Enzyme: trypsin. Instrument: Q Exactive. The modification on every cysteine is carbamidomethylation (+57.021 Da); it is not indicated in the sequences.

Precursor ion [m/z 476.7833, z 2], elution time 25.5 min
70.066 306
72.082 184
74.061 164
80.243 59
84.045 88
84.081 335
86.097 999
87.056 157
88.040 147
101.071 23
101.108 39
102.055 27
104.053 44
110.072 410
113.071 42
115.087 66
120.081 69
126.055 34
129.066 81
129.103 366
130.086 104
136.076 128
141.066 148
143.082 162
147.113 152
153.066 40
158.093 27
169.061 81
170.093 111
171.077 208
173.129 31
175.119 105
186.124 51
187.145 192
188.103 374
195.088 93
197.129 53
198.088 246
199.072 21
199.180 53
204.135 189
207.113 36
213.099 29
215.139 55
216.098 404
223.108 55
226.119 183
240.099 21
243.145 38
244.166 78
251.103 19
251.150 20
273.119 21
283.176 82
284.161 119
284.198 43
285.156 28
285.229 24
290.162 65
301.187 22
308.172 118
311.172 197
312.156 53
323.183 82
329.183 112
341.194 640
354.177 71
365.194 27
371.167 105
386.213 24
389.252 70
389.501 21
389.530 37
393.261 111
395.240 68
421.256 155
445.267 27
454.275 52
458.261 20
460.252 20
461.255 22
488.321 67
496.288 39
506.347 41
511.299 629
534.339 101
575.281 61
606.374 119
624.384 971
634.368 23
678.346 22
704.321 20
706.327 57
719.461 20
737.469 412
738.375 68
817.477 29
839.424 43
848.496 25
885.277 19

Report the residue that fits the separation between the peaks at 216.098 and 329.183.
The spacing comes out at 113.085. That corresponds to leucine or isoleucine (L/I), residue mass 113.084.

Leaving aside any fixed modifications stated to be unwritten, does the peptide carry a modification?
No, none.

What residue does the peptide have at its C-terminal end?
Residue: lysine (K).

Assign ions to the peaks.
147.113  y1 +K
204.135  y2 +G
341.194  y3 +H
454.275  y4 +I
511.299  y5 +G
624.384  y6 +I
737.469  y7 +I
216.098  b2 +NT
329.183  b3 +I
129.103  y1-H2O
130.086  y1-NH3
186.124  y2-H2O
323.183  y3-H2O
198.088  b2-H2O
199.072  b2-NH3
311.172  b3-H2O
312.156  b3-NH3
87.056  a1
188.103  a2
301.187  a3
187.145  int(TI-CO)
195.088  int(HG)
197.129  int(TI-H2O)
215.139  int(TI)
251.150  int(IH)
284.198  int(IIG)
308.172  int(GIH)
365.194  int(GIHG)
421.256  int(IGIH)
74.061  imm(T)
84.081  imm(K-NH3)
86.097  imm(L/I)
101.108  imm(K)
110.072  imm(H)

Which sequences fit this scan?
NTIIGIHGK
Est. probability: 99%

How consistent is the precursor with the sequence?
The computed m/z is 476.7824; the error is therefore +2.0 ppm.